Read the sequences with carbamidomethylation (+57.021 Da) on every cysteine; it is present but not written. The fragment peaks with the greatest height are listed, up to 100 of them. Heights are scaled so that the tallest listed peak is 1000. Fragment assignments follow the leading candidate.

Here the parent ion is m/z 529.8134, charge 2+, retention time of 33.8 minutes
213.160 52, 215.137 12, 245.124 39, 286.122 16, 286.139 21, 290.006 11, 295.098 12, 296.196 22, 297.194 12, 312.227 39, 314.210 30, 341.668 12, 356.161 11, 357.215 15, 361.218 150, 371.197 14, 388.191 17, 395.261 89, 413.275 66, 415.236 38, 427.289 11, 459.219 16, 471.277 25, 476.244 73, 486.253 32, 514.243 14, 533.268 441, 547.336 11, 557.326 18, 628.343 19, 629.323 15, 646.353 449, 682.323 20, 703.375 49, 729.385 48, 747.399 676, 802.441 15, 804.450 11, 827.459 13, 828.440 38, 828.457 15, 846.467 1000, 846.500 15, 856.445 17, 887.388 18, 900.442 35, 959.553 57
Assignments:
| m/z | ion |
|---|---|
| 361.218 | y_3 |
| 476.244 | y_4 |
| 533.268 | y_5 |
| 646.353 | y_6 |
| 747.399 | y_7 |
| 846.467 | y_8 |
| 959.553 | y_9 |
| 213.160 | b_2 |
| 312.227 | b_3 |
| 413.275 | b_4 |
| 245.124 | y_2-NH3 |
| 459.219 | y_4-NH3 |
| 628.343 | y_6-H2O |
| 629.323 | y_6-NH3 |
| 729.385 | y_7-H2O |
| 828.457 | y_8-H2O |
| 471.277 | y_9-H2O^2 |
| 395.261 | b_4-H2O |
| 215.137 | int. TL |
| 286.139 | int. LGD |
| 296.196 | int. IVT-H2O |
| 314.210 | int. IVT |
| 427.289 | int. IVTL |
Proposed sequence: VIVTLGDVSR
Match probability: 0.99
Close rivals: n/a
PTMs: none | Elemental formula: C46H83N13O15 | Monoisotopic mass: 1057.6132 Da | Explained intensity: 88% | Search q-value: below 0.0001 | Protein match: Type-5 uracil-DNA glycosylase (CCNA_01618, A0A0H3C7W0) | Taxon: Caulobacter vibrioides | Order not shown by the fragments: V8-R10

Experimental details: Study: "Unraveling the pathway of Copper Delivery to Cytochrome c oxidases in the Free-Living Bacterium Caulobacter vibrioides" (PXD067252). In terms of species, the sample is from Caulobacter vibrioides NA1000. Sample conditions: strain: NA1000; material: whole cells. For digestion, trypsin was used. Run on timsTOF Pro.